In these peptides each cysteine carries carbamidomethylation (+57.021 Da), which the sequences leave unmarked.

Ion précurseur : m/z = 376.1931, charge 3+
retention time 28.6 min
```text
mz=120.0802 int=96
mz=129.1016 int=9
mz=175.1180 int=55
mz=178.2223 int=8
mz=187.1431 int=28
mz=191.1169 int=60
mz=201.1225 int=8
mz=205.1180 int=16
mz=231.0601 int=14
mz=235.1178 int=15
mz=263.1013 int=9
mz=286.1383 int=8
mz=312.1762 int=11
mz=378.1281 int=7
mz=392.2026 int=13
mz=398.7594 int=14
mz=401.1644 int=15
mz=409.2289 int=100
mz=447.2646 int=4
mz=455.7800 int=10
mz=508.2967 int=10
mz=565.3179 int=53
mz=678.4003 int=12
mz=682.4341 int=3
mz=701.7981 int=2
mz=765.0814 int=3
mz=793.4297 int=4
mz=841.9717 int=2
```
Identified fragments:
175.1180 → y1 +R
312.1762 → y2 +H
409.2289 → y3 +P
205.1180 → y3(2+)
508.2967 → y4 +V
565.3179 → y5 +G
678.4003 → y6 +L
793.4297 → y7 +D
392.2026 → y3-NH3
191.1169 → a2
231.0601 → DD internal
235.1178 → PH internal
263.1013 → FD internal
286.1383 → DLG internal
378.1281 → FDD internal
401.1644 → DDLG internal
120.0802 → F immonium
Candidates:
1) AFDDLGVPHR (prob. 99%)
Molecular formula: C50H75N15O15
Calculated mass: 1125.5567 Da
Precursor error: +0.7 ppm
Intensity explained: 84%
Bonds covered: 7 of 9
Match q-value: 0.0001
Residues whose order the peaks leave open: A1-D3

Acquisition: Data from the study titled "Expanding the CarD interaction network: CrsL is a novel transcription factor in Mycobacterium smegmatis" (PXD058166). Species sampled: Mycolicibacterium smegmatis. Recorded for this sample: material: cells; genotype: ApeB-FLAG; treatment: anhydrotetracycline induction; dose: 10 ng/mL anhydrotetracycline; time: stationary phase (24 h); medium: Middlebrook 7H9 with 0.2% glycerol and 0.05% Tween 80; extract: anti-FLAG immunoprecipitation eluate. The digesting enzyme was trypsin. Instrument and fragmentation method: Orbitrap Fusion Lumos, HCD.